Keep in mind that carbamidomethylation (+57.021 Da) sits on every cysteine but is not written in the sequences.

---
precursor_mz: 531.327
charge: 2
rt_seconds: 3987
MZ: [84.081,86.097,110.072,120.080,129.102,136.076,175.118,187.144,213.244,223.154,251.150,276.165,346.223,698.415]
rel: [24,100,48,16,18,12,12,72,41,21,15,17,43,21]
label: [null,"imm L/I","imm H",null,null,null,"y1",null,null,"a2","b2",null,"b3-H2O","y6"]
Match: HLIPALLER
P(correct): 0.90
Mods: none; Explained intensity: 57%; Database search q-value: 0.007; Stretches of unproven order: H1-L2, P4-E8

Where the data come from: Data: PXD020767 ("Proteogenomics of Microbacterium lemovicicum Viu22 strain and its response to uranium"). Sample organism: Microbacterium sp. LEw-1055. Experimental condition: strain: Viu22. Proteolytic enzyme: trypsin. Acquisition instrument: Q Exactive HF.